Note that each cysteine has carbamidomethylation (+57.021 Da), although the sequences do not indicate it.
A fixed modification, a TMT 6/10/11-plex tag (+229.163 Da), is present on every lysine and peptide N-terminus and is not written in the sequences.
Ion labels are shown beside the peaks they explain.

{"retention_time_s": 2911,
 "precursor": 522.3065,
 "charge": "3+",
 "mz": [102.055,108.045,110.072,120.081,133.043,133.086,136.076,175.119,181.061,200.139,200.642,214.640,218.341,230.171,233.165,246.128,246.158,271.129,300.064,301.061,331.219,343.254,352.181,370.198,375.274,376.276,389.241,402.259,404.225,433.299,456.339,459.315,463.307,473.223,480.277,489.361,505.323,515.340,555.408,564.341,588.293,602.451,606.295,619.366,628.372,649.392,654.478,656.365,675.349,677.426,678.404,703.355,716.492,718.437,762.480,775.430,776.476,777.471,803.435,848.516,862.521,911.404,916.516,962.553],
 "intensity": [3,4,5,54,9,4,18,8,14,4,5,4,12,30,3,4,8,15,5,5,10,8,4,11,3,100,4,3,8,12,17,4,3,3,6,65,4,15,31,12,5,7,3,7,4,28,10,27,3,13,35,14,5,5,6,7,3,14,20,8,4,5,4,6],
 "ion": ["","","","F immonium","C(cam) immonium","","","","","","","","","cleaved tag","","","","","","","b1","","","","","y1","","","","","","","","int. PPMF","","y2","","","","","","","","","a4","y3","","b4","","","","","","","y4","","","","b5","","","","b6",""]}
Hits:
- TPPMFLCIK, confident
Modified residues: only the fixed ones
Calculated monoisotopic mass: 1563.8923 Da
Measured neutral mass: 1563.898 Da
Order taken from the database: P2-M4

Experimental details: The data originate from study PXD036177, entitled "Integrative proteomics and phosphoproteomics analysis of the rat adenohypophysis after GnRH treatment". The biological material was derived from Rattus norvegicus. Proteins were proteolysed with trypsin. Instrument: Q Exactive HF (fragmentation by HCD).